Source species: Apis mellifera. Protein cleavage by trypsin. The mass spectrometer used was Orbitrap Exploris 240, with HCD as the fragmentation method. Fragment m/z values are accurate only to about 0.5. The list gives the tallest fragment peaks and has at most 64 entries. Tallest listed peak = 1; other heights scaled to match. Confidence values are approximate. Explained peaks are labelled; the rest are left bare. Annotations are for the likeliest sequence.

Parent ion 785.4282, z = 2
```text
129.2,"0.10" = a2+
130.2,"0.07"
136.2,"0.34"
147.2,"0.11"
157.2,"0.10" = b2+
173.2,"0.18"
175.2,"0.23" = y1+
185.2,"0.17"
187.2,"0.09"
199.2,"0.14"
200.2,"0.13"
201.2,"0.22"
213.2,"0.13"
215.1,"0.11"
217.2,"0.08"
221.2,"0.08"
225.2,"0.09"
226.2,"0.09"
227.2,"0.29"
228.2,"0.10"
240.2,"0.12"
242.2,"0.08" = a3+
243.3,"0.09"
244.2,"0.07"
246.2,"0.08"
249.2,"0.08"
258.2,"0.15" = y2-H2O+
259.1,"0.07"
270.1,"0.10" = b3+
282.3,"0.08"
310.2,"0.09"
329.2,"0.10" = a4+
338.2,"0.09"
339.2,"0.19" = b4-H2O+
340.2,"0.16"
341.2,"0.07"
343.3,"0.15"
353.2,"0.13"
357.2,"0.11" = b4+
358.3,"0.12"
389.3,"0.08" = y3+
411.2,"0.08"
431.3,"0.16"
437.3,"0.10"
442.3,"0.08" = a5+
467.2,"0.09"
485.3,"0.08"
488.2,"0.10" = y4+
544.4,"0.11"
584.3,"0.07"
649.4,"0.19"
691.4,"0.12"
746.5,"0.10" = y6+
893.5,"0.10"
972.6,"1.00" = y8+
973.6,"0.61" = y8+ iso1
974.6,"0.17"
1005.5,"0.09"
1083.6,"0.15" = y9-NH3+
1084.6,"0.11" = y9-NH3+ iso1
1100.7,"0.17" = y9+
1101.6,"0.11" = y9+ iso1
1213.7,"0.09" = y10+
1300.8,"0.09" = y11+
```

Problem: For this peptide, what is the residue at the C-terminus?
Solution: Arginine (R)

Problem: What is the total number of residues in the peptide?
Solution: 14 residues.

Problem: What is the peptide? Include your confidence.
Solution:
#1 VGLSLQPEEEVLTR	0.99

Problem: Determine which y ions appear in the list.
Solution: y1, y3, y4, y6, y8, y9, y10 and y11.

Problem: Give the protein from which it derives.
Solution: Nuclear pore complex protein Nup54 isoform X1 (410972, A0A7M7GJW5), residues 517 to 530.

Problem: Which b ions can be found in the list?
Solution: b2, b3 and b4.